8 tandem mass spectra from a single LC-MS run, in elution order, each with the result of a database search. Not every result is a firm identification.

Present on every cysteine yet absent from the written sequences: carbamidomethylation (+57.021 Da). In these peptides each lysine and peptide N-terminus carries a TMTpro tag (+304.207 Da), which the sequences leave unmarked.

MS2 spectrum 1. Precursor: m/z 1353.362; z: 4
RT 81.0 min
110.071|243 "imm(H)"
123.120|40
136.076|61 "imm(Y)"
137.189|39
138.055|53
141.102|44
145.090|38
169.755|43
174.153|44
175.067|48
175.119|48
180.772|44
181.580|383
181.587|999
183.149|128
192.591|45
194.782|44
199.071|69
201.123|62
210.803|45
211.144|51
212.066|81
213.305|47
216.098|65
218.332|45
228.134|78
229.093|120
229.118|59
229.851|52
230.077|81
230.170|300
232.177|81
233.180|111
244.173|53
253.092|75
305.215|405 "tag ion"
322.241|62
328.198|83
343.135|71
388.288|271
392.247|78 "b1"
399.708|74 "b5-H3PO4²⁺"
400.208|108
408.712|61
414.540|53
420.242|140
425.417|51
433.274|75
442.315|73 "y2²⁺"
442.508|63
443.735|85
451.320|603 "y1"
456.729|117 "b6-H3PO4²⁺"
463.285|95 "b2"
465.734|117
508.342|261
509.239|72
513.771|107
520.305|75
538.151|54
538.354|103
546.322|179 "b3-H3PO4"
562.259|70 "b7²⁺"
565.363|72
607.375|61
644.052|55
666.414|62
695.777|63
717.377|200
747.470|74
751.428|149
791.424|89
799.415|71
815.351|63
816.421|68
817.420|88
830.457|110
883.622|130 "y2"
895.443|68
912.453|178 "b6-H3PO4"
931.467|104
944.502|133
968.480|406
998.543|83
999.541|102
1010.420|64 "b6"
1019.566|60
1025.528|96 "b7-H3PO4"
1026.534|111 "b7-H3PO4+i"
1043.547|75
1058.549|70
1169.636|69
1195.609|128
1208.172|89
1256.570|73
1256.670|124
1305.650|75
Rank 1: SAT[+79.9663]HDNIPIQSNDQENYDIDDDIHDNDINDM[+15.9949]DDVDDKK
P(correct): 0.55
Could also be: another sequence or form - 0.45

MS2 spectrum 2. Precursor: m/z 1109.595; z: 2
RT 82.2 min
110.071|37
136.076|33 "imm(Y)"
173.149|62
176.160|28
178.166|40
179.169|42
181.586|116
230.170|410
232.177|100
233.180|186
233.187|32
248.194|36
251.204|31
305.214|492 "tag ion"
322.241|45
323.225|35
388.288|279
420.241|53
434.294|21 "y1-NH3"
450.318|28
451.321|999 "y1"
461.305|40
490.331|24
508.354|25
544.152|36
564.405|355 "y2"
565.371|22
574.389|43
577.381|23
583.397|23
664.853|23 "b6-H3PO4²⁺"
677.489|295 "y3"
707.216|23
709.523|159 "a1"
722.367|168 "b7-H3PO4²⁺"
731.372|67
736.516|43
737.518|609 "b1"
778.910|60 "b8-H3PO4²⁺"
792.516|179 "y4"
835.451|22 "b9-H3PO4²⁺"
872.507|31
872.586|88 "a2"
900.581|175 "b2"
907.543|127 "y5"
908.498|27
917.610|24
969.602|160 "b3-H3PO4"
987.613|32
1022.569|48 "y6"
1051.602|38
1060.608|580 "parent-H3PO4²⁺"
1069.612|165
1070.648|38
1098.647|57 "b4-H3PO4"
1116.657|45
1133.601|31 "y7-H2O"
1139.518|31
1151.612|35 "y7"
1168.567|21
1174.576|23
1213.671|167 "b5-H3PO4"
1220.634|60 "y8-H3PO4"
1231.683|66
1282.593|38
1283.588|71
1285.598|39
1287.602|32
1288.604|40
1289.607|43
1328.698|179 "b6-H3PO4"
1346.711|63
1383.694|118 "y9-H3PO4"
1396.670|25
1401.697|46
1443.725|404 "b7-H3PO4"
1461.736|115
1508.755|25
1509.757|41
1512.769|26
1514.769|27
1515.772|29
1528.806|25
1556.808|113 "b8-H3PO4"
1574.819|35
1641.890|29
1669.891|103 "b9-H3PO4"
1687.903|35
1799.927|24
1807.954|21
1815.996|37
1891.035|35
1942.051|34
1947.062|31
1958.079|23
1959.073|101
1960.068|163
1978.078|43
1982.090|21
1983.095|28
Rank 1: KYS[+79.9663]EDDDIIK
P(correct): 0.99
Share of listed intensity explained: 61%; Protein match: Transcription elongation factor SPT6, putative (PF3D7_1406200, Q8IM32); Species: Plasmodium falciparum

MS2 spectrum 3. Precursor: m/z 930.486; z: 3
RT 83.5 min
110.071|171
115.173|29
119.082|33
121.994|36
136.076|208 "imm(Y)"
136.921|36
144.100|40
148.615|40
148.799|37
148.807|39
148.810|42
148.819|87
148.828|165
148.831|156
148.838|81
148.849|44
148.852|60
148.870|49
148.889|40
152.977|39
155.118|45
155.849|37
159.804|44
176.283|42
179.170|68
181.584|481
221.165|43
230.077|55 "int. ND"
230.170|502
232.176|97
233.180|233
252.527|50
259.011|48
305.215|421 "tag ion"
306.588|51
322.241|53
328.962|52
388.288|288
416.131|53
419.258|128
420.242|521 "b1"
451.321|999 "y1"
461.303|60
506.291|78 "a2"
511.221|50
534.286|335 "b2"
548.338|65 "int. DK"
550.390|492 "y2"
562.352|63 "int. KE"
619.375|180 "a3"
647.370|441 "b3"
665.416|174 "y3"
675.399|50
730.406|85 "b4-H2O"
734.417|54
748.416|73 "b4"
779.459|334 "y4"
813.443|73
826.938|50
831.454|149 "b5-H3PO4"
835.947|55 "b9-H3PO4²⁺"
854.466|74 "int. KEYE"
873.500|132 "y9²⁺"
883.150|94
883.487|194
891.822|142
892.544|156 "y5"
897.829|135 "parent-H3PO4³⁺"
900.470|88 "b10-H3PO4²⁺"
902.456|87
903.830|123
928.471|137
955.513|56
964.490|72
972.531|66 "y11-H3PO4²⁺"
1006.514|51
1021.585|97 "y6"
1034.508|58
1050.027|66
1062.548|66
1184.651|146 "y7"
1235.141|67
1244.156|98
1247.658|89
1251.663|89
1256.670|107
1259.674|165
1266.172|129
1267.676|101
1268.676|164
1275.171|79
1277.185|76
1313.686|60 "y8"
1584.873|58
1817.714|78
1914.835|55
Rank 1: DNITT[+79.9663]DKEYEINDVK
P(correct): 0.98
Share of listed intensity explained: 47%; Protein match: Uncharacterized protein (PF3D7_1221900, Q8I5J4); Species: Plasmodium falciparum

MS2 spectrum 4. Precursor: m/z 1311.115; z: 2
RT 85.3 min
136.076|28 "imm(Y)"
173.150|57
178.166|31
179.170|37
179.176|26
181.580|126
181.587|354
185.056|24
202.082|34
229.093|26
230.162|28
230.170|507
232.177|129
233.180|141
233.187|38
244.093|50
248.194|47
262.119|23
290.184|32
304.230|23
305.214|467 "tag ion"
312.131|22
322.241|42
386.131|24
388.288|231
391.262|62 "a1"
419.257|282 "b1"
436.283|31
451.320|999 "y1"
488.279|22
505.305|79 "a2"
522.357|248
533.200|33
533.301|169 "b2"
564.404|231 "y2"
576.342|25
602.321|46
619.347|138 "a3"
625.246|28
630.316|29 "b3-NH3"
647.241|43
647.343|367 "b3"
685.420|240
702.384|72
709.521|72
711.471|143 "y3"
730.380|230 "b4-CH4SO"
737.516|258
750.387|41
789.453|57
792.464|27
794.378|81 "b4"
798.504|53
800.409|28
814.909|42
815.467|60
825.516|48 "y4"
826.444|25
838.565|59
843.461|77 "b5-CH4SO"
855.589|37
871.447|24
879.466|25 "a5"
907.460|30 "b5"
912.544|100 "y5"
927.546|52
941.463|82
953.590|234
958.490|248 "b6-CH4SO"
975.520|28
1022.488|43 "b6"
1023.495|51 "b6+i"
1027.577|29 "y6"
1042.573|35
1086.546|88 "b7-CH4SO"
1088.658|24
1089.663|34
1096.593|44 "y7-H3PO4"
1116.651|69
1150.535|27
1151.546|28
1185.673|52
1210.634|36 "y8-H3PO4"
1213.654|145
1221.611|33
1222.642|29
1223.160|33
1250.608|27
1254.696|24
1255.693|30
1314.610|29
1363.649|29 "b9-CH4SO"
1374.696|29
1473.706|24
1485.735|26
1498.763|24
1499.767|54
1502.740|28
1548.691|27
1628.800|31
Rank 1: NNNM[+15.9949]IDQYNS[+79.9663]DSNFIK
P(correct): 0.98
Share of listed intensity explained: 46%

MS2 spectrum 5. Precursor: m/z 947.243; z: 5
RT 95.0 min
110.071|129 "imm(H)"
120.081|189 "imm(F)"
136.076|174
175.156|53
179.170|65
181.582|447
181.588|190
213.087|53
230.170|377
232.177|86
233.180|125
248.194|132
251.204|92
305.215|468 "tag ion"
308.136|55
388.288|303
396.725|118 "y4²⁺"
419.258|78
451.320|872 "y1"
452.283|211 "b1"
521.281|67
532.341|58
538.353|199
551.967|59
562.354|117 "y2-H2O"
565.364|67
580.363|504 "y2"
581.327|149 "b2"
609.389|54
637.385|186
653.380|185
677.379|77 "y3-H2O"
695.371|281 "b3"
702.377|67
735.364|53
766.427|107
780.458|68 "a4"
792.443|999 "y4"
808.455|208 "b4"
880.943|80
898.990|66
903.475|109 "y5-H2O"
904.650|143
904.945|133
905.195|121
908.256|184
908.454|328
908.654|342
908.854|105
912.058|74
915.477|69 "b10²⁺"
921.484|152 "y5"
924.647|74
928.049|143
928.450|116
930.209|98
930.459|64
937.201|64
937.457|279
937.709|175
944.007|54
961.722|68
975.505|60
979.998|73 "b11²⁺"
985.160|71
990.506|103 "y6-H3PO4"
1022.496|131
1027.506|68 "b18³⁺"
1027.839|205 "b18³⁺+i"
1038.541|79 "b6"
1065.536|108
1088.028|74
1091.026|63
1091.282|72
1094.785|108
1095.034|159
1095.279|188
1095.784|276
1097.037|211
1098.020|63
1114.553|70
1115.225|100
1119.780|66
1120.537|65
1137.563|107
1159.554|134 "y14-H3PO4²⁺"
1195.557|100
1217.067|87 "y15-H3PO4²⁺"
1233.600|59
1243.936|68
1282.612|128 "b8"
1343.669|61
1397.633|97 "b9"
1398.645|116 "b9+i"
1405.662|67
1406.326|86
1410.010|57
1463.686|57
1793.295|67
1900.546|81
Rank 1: FENITEEDDKENEDDSKEIFS[+79.9663]HS[+79.9663]EPDEK
P(correct): 0.55
Could also be: FENITEEDDKENEDDS[+79.9663]KEIFSHS[+79.9663]EPDEK - 0.25; FENITEEDDKENEDDS[+79.9663]KEIFS[+79.9663]HSEPDEK - 0.15
The fragments leave the site open.
Protein match: RecQ mediated genome instability protein 1 OB-fold domain-containing protein (PF3D7_1015400, Q8IJP1); Species: Plasmodium falciparum

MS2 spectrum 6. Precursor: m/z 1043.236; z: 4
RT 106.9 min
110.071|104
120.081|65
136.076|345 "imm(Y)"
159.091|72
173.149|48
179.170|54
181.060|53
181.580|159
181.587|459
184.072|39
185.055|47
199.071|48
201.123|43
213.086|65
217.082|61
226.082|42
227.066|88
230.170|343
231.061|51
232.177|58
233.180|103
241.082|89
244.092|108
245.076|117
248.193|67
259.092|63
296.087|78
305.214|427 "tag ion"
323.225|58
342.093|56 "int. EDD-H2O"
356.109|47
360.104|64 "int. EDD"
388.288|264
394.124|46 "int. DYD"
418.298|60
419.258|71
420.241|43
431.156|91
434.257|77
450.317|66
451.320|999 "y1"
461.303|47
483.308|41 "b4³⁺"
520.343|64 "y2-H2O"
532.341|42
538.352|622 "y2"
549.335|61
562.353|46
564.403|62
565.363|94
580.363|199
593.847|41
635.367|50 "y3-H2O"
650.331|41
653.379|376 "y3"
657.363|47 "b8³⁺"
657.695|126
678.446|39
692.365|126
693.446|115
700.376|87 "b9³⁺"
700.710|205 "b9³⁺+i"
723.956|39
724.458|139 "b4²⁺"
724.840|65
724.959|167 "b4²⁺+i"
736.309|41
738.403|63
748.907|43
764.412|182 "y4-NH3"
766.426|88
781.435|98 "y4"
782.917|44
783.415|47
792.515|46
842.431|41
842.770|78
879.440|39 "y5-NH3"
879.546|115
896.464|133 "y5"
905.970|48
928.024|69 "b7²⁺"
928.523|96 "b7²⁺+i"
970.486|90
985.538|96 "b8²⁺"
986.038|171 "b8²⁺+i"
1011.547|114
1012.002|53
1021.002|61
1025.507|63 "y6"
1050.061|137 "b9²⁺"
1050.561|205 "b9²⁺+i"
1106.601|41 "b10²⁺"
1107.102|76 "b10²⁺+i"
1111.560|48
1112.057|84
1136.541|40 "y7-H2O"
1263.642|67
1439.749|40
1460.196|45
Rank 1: KKYDYEDDEIES[+79.9663]DYDDEEDQDSK
P(correct): 0.80
Could also be: KKYDYEDDEIESDY[+79.9663]DDEEDQDSK - 0.15
The fragments leave the site open.
Protein match: Transcription elongation factor SPT6, putative (PF3D7_1406200, Q8IM32); Species: Plasmodium falciparum

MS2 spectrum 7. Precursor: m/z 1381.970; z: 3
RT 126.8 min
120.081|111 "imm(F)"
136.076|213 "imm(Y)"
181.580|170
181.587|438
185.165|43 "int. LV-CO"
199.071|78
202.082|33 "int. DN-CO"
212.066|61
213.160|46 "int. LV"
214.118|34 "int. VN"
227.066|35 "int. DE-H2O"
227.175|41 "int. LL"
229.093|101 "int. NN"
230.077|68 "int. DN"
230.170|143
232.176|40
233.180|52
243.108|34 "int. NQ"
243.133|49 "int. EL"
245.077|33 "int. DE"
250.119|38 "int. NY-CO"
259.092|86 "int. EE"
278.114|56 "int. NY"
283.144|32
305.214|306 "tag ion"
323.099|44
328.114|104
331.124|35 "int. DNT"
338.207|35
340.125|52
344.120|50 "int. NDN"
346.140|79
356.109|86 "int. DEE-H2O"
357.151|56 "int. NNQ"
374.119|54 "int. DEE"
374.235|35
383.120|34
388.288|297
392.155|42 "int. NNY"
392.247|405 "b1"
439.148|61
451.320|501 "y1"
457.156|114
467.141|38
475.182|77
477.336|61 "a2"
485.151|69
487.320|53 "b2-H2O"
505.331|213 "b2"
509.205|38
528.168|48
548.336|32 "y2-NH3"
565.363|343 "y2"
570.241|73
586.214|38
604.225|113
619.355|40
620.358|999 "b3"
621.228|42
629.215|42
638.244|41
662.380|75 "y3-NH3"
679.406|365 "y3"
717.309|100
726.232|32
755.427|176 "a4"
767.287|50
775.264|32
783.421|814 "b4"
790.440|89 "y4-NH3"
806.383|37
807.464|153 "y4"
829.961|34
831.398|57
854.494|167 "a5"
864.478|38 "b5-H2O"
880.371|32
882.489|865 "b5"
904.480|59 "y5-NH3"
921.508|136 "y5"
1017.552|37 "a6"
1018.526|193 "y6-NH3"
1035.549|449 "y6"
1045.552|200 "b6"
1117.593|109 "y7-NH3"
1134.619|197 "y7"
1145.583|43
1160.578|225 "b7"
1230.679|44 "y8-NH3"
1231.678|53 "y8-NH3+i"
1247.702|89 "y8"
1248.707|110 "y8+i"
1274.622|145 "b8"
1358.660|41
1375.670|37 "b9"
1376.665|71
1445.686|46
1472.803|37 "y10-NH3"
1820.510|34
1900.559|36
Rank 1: SIDYVYDNTS[+79.9663]NDNNYFTDEELLVNNQNNK
P(correct): 0.65
Could also be: SIDYVYDNTSNDNNYFT[+79.9663]DEELLVNNQNNK - 0.25; SIDYVYDNTSNDNNY[+79.9663]FTDEELLVNNQNNK - 0.05
The fragments leave the site open.
Protein match: Adenylyl cyclase beta (PF3D7_0802600, C0H4R1); Species: Plasmodium falciparum

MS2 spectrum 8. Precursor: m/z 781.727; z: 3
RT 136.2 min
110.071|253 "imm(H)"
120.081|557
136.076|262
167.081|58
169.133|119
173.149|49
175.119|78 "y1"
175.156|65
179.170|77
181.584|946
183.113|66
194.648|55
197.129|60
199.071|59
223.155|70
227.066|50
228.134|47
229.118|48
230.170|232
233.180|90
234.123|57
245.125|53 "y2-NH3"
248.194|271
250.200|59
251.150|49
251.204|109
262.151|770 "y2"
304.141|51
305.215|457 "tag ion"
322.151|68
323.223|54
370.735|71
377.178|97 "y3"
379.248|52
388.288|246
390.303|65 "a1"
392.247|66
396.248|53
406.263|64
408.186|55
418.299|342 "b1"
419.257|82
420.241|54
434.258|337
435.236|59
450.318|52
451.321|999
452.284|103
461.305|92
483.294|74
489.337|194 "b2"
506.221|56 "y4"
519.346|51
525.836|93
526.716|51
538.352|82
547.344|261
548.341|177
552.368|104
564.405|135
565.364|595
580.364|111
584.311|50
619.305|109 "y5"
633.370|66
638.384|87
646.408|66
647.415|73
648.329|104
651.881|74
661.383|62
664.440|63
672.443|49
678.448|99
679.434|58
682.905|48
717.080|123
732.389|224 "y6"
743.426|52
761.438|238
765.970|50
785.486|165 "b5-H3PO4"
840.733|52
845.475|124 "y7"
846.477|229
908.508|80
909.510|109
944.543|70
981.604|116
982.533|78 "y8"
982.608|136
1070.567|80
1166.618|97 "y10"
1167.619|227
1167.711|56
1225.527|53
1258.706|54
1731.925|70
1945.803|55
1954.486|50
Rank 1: IAIS[+79.9663]NIT[+79.9663]PSHILLEDSR
P(correct): 0.95
Share of listed intensity explained: 23%; Protein match: Protein phosphatase PPM12, putative (PF3D7_0704800, Q8IC22); Species: Plasmodium falciparum

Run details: Derived from Plasmodium falciparum 3D7. Recorded for this sample: strain: 3D7; material: schizonts; treatment: compound 2 for 2 h then washout for 15 min; extract: phosphopeptides (SMOAC TiO2 and Fe-NTA), high pH reversed-phase fraction; tmt mix: PKG-GFP control, pkg T695A and pkg T695E lines (rapamycin treated), 3 biological x 2 technical replicates; fraction: 4. Enzymatic digestion was performed using trypsin. Run on Orbitrap Eclipse, fragmented with HCD.